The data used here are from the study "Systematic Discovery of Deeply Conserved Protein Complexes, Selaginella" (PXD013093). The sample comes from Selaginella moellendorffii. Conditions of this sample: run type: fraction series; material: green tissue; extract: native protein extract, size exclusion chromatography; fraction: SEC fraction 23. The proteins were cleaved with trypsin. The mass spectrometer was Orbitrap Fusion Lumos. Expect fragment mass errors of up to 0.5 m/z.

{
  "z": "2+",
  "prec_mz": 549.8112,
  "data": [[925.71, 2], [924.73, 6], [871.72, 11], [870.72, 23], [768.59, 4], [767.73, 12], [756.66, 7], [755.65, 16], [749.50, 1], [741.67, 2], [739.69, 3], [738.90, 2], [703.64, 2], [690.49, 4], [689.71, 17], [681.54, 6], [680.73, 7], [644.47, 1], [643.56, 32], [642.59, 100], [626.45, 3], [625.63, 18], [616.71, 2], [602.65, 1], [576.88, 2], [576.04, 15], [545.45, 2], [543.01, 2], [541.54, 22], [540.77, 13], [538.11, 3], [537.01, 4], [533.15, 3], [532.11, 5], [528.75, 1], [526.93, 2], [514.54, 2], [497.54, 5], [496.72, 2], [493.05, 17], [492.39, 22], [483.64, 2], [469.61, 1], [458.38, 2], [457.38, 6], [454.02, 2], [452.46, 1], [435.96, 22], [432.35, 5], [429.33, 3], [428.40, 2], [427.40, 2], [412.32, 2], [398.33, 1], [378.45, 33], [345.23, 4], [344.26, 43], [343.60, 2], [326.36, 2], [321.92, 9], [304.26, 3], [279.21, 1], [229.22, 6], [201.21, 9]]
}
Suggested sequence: DLDLPLKER (99%)
Modifications: none; Elemental formula: C48H83N13O16; Theoretical neutral mass: 1097.6081 Da; Explained intensity: 65%; Bonds covered: 8 of 8; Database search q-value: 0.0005; Taxon: Selaginella moellendorffii; Observed mass: 1097.608 Da
Fragment assignments: {"642.59": "y_5", "344.26": "b_3", "378.45": "y_6++", "643.56": "y_5 13C", "870.72": "y_7", "492.39": "y_8++", "435.96": "y_7++", "755.65": "y_6", "540.77": "p-H2O++", "871.72": "y_7 13C", "321.92": "y_5++", "201.21": "a_2", "756.66": "y_6 13C", "229.22": "b_2", "924.73": "b_8", "457.38": "b_4", "432.35": "y_3", "304.26": "y_2", "925.71": "b_8 13C", "545.45": "y_4", "458.38": "b_4 13C"}